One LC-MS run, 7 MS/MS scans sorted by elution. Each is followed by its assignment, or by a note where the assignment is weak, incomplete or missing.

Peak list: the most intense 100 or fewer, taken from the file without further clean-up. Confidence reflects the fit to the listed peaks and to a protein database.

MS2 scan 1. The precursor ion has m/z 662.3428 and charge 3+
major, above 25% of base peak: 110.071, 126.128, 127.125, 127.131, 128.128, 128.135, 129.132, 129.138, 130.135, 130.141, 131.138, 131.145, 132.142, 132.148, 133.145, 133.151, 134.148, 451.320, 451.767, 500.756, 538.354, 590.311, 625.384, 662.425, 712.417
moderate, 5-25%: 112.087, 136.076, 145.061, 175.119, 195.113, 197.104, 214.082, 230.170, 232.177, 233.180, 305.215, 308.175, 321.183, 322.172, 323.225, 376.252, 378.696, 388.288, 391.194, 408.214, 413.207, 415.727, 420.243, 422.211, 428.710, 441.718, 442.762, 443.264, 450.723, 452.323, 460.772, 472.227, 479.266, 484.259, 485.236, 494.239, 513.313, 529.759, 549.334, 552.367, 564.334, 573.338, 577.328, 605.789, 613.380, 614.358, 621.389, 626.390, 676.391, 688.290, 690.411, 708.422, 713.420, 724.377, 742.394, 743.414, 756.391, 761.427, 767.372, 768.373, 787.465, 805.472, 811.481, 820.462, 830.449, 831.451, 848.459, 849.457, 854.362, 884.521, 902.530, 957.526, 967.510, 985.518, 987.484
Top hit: (tmtpro)-AHTFSHPPSS(ph)TK(tmtpro)
Chance of being right: 80%
Alternative assignments: (tmtpro)-AHTFSHPPS(ph)STK(tmtpro) - 15%
The doubt is over which residue is modified.
Labelled peaks for the leading candidate:
immonium H: 110.071
reporter: 126.128
reporter: 127.125
reporter: 127.131
reporter: 128.128
reporter: 128.135
reporter: 129.132
reporter: 129.138
reporter: 130.135
reporter: 130.141
reporter: 131.138
reporter: 131.145
reporter: 132.142
reporter: 132.148
reporter: 133.145
reporter: 133.151
reporter: 134.148
cleaved tag: 305.215
b1+: 376.252
b5-H2O++: 415.727
y1+: 451.320
y6-H3PO4++: 451.767
y1+ iso1: 452.323
b6-H2O++: 484.259
y6++: 500.756
b2+: 513.313
y2+: 552.367
b8++: 590.311
b3+: 614.358
y3-H3PO4+: 621.389
y4-H3PO4+: 708.422
b4-H2O+: 743.414
b4+: 761.427
y5-H3PO4+: 805.472
a5+: 820.462
b5-H2O+: 830.449
b5-H2O+ iso1: 831.451
b5+: 848.459
b5+ iso1: 849.457
y6-H3PO4+: 902.530
a6+: 957.526
b6-H2O+: 967.510
b6+: 985.518

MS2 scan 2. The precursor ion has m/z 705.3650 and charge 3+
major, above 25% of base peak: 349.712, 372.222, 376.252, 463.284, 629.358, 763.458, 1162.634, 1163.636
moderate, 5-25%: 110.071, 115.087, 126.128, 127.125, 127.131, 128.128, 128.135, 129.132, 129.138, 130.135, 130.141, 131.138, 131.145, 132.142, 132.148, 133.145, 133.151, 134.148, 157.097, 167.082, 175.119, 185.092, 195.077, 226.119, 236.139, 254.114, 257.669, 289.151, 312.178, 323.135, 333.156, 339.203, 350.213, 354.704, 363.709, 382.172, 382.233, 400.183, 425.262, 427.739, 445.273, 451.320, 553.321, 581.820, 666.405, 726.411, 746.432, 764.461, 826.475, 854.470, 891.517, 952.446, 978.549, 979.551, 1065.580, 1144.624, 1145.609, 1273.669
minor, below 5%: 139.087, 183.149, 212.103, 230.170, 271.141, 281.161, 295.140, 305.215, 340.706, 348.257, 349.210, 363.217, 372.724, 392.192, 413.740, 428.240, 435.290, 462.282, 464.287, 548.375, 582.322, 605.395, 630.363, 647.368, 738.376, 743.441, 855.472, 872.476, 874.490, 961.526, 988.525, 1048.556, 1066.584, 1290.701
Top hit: (tmtpro)-ASPS(ph)PQPSSQPLQIHR
Chance of being right: 99%
Labelled peaks:
immonium H: 110.071
reporter: 126.128
reporter: 127.125
reporter: 127.131
reporter: 128.128
reporter: 128.135
reporter: 129.132
reporter: 129.138
reporter: 130.135
reporter: 130.141
reporter: 131.138
reporter: 131.145
reporter: 132.142
reporter: 132.148
reporter: 133.145
reporter: 133.151
reporter: 134.148
internal SP-CO: 157.097
internal SP-H2O: 167.082
y1+: 175.119
internal SP: 185.092
internal PQ: 226.119
cleaved tag: 305.215
y2+: 312.178
internal QPL: 339.203
a1+: 348.257
b1+: 376.252
y6++: 382.233
internal QPSS: 400.183
y3+: 425.262
a2+: 435.290
b2-H2O+: 445.273
b2+: 463.284
b2+ iso1: 464.287
y4+: 553.321
y10++: 581.820
y10++ iso1: 582.322
b4-H3PO4+: 629.358
b4-H3PO4+ iso1: 630.363
y5+: 666.405
b5-H3PO4+: 726.411
y6-NH3+: 746.432
y6+: 763.458
y6+ iso1: 764.461
b6-H3PO4+: 854.470
b6-H3PO4+ iso1: 855.472
y7-NH3+: 874.490
y7+: 891.517
b6+: 952.446
y8-NH3+: 961.526
y8+: 978.549
y8+ iso1: 979.551
y9-NH3+: 1048.556
y9+: 1065.580
y9+ iso1: 1066.584
y10-H2O+: 1144.624
y10-NH3+: 1145.609
y10+: 1162.634
y10+ iso1: 1163.636
y11-NH3+: 1273.669
y11+: 1290.701

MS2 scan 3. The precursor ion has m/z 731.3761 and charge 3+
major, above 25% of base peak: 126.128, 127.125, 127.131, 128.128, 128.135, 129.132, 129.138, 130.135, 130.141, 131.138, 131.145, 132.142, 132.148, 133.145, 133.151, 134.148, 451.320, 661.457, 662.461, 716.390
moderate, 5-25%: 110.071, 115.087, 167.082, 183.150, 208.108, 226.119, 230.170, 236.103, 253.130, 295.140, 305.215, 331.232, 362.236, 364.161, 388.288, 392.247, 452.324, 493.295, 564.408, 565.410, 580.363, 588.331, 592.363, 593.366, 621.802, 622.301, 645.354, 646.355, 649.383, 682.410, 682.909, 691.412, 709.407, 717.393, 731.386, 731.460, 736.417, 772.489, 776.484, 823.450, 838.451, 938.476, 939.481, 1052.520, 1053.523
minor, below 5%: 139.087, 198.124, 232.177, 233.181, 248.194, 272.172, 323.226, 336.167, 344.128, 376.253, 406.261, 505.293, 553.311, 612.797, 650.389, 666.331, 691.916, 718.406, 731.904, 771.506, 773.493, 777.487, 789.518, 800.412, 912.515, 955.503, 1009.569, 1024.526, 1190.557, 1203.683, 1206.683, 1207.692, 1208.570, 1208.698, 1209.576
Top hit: (tmtpro)-STVGSSDNSS(ph)PQPLK(tmtpro)
Chance of being right: 80%
Alternative assignments: (tmtpro)-STVGSSDNS(ph)SPQPLK(tmtpro) - 15%
The doubt is over which residue is modified.
Labelled peaks for the leading candidate:
reporter: 126.128
reporter: 127.125
reporter: 127.131
reporter: 128.128
reporter: 128.135
reporter: 129.132
reporter: 129.138
reporter: 130.135
reporter: 130.141
reporter: 131.138
reporter: 131.145
reporter: 132.142
reporter: 132.148
reporter: 133.145
reporter: 133.151
reporter: 134.148
internal PQ-CO: 198.124
internal PQ: 226.119
cleaved tag: 305.215
y3++: 331.232
b1+: 392.247
y1+: 451.320
y1+ iso1: 452.324
b2+: 493.295
y2+: 564.408
y2+ iso1: 565.410
b3+: 592.363
b3+ iso1: 593.366
b4+: 649.383
b4+ iso1: 650.389
y3+: 661.457
y3+ iso1: 662.461
b5-H2O+: 718.406
b5+: 736.417
y4-H2O+: 771.506
y4-NH3+: 772.489
y4-NH3+ iso1: 773.493
y4+: 789.518
b6+: 823.450
b7+: 938.476
b7+ iso1: 939.481
a8+: 1024.526
b8+: 1052.520
b8+ iso1: 1053.523
b10-H3PO4+: 1208.570
b10-H3PO4+ iso1: 1209.576

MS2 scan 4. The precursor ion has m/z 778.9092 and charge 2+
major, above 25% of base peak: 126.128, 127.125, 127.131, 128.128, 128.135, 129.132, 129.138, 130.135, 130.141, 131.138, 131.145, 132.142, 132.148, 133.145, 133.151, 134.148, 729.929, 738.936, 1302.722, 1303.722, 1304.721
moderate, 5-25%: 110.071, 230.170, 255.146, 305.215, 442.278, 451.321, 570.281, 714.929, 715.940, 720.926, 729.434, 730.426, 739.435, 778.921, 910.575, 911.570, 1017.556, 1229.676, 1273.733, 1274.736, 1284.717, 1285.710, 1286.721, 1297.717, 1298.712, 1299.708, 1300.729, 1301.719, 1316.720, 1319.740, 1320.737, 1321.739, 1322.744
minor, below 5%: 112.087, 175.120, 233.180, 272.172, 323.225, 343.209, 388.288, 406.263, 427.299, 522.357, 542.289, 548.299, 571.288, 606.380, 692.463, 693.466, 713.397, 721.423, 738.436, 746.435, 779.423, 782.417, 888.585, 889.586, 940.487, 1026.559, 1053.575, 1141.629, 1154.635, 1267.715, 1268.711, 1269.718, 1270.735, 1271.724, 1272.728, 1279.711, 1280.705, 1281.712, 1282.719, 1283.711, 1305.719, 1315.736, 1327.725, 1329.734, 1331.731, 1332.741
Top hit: (tmtpro)-TLSAS(ph)AAEVAPR
Chance of being right: 90%
Labelled peaks:
immonium R-NH3: 112.087
reporter: 126.128
reporter: 127.125
reporter: 127.131
reporter: 128.128
reporter: 128.135
reporter: 129.132
reporter: 129.138
reporter: 130.135
reporter: 130.141
reporter: 131.138
reporter: 131.145
reporter: 132.142
reporter: 132.148
reporter: 133.145
reporter: 133.151
reporter: 134.148
y1+: 175.120
y2-NH3+: 255.146
y2+: 272.172
cleaved tag: 305.215
y3+: 343.209
b1+: 406.263
y4+: 442.278
b3+: 606.380
y7+: 713.397
b5-H3PO4+: 746.435
y8-H3PO4+: 782.417
y10-H3PO4+: 940.487
b8-H3PO4+: 1017.556
y11-H3PO4+: 1053.575
b11-H3PO4+: 1284.717
b11-H3PO4+ iso1: 1285.710
b11-H3PO4+ iso2: 1286.721

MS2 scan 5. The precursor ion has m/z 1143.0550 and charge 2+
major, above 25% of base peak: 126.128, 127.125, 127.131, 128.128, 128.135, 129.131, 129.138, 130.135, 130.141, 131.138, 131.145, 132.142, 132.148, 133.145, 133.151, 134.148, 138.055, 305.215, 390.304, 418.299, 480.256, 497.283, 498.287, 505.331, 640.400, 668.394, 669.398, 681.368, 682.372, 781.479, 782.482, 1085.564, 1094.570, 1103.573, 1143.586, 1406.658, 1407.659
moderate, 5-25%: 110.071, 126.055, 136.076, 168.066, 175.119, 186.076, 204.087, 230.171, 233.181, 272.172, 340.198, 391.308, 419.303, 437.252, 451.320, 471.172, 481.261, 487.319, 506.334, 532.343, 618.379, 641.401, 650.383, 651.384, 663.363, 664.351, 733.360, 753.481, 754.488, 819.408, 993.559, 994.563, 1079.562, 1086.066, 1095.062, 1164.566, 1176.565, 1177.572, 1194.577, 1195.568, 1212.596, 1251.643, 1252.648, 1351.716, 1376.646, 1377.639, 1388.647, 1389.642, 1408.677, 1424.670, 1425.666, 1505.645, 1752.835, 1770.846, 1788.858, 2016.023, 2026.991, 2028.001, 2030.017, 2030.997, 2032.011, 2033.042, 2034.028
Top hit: (tmtpro)-ISYIPDEEVSS(ph)PSPPQR
Chance of being right: 90%
Labelled peaks:
reporter: 126.128
reporter: 127.125
reporter: 127.131
reporter: 128.128
reporter: 128.135
reporter: 129.131
reporter: 129.138
reporter: 130.135
reporter: 130.141
reporter: 131.138
reporter: 131.145
reporter: 132.142
reporter: 132.148
reporter: 133.145
reporter: 133.151
reporter: 134.148
immonium Y: 136.076
y1+: 175.119
cleaved tag: 305.215
a1+: 390.304
a1+ iso1: 391.308
b1+: 418.299
b1+ iso1: 419.303
internal PDEE: 471.172
y4-NH3+: 480.256
y4-NH3+ iso1: 481.261
b2-H2O+: 487.319
y4+: 497.283
y4+ iso1: 498.287
b2+: 505.331
b2+ iso1: 506.334
a3+: 640.400
a3+ iso1: 641.401
b3-H2O+: 650.383
b3-H2O+ iso1: 651.384
y6-H2O+: 663.363
b3+: 668.394
b3+ iso1: 669.398
y6+: 681.368
y6+ iso1: 682.372
a4+: 753.481
a4+ iso1: 754.488
b4+: 781.479
b4+ iso1: 782.482
b6+: 993.559
b6+ iso1: 994.563
y11-H3PO4+: 1194.577
b8+: 1251.643
b8+ iso1: 1252.648
y13-H3PO4+: 1406.658
y13-H3PO4+ iso1: 1407.659

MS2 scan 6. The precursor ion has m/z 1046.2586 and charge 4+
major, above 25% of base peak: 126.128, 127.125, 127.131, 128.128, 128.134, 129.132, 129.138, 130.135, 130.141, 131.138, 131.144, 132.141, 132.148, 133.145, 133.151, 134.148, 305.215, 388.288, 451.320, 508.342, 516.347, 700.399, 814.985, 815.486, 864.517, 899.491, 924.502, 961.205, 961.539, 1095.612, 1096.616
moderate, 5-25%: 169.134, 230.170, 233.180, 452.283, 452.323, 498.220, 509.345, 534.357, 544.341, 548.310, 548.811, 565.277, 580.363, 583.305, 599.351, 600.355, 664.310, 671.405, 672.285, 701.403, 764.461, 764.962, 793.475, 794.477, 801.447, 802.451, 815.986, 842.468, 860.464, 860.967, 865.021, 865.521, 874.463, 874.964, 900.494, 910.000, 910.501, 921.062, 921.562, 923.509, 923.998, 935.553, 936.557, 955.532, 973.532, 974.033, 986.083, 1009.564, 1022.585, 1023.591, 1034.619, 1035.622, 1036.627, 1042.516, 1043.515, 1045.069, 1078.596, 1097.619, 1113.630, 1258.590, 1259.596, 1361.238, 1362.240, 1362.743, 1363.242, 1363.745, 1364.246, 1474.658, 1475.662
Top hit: (tmtpro)-FFTTGS(ph)DSESESS(ph)LSGEELVTK(tmtpro)PVGGNYGK(tmtpro)
Chance of being right: 30%
Alternative assignments: (tmtpro)-FFTTGS(ph)DSESESSLS(ph)GEELVTK(tmtpro)PVGGNYGK(tmtpro) - 30%; (tmtpro)-FFTTGS(ph)DSESES(ph)SLSGEELVTK(tmtpro)PVGGNYGK(tmtpro) - 30%; (tmtpro)-FFTTGS(ph)DSES(ph)ESSLSGEELVTK(tmtpro)PVGGNYGK(tmtpro) - 10%
The doubt is over which residue is modified.
Labelled peaks for the leading candidate:
reporter: 126.128
reporter: 127.125
reporter: 127.131
reporter: 128.128
reporter: 128.134
reporter: 129.132
reporter: 129.138
reporter: 130.135
reporter: 130.141
reporter: 131.138
reporter: 131.144
reporter: 132.141
reporter: 132.148
reporter: 133.145
reporter: 133.151
reporter: 134.148
cleaved tag: 305.215
y1+: 451.320
b1+: 452.283
y1+ iso1: 452.323
y2+: 508.342
y2+ iso1: 509.345
internal TK(tmtpro)-H2O: 516.347
internal TK(tmtpro): 534.357
y8++: 548.310
y8++ iso1: 548.811
b2+: 599.351
b2+ iso1: 600.355
y3+: 671.405
b3+: 700.399
b3+ iso1: 701.403
y9++: 764.461
y9++ iso1: 764.962
b4+: 801.447
b4+ iso1: 802.451
y10++: 814.985
y10++ iso1: 815.486
y10++ iso2: 815.986
y5+: 842.468
y11++: 864.517
y11++ iso1: 865.021
y11++ iso2: 865.521
y6+: 899.491
y6+ iso1: 900.494
y12++: 921.062
y12++ iso1: 921.562
b7-H3PO4+: 1042.516
b7-H3PO4+ iso1: 1043.515
y8+: 1095.612
y8+ iso1: 1096.616
y8+ iso2: 1097.619
b9-H3PO4+: 1258.590
b9-H3PO4+ iso1: 1259.596
b11-H3PO4+: 1474.658
b11-H3PO4+ iso1: 1475.662

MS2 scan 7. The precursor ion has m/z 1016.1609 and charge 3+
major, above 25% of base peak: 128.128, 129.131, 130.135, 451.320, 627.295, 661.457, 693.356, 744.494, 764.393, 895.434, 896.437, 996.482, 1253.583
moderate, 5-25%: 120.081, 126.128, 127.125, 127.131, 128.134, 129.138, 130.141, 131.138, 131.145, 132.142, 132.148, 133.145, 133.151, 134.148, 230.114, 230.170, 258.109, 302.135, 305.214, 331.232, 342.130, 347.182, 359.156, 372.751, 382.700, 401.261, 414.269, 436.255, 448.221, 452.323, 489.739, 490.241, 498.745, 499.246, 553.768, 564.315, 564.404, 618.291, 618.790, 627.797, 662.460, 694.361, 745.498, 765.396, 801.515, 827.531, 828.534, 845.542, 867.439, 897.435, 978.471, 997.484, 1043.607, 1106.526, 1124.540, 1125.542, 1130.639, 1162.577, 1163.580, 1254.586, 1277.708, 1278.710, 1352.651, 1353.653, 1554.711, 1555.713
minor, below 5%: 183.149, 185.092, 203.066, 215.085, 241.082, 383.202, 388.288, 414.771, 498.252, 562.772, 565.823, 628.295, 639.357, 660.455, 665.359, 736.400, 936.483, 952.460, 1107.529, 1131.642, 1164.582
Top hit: (tmtpro)-MQEAMTQEVSDVFSDTTT(ph)PIK(tmtpro)
Chance of being right: 99%
Labelled peaks:
immonium F: 120.081
reporter: 126.128
reporter: 127.125
reporter: 127.131
reporter: 128.128
reporter: 128.134
reporter: 129.131
reporter: 129.138
reporter: 130.135
reporter: 130.141
reporter: 131.138
reporter: 131.145
reporter: 132.142
reporter: 132.148
reporter: 133.145
reporter: 133.151
reporter: 134.148
internal SD: 203.066
internal TQ: 230.114
internal QE: 258.109
internal VSD: 302.135
cleaved tag: 305.214
y3++: 331.232
internal TQE: 359.156
y4-H3PO4++: 372.751
b1+: 436.255
y1+: 451.320
y1+ iso1: 452.323
b2+: 564.315
y2+: 564.404
y3+: 661.457
y3+ iso1: 662.460
a3+: 665.359
b3+: 693.356
b3+ iso1: 694.361
a4+: 736.400
y4-H3PO4+: 744.494
y4-H3PO4+ iso1: 745.498
b4+: 764.393
b4+ iso1: 765.396
y5-H3PO4+: 845.542
a5+: 867.439
b5+: 895.434
b5+ iso1: 896.437
b5+ iso2: 897.435
b6-H2O+: 978.471
b6+: 996.482
b6+ iso1: 997.484
b7-H2O+: 1106.526
b7-H2O+ iso1: 1107.529
b7+: 1124.540
b7+ iso1: 1125.542
b8+: 1253.583
b8+ iso1: 1254.586
b9+: 1352.651
b9+ iso1: 1353.653
b11+: 1554.711
b11+ iso1: 1555.713

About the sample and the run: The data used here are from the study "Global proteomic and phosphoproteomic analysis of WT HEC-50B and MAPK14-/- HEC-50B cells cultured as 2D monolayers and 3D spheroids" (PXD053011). Organism(s): Homo sapiens. Experimental condition: strain: HEC-50B; material: cells; time: 12 days culture; extract: phosphopeptides (Fe-NTA enrichment); mixed conditions: wild type and MAPK14 knockout, 2D monolayer and 3D spheroid; fraction: 3. Digest: trypsin. The instrument was Orbitrap Exploris 480, and the fragmentation method was HCD.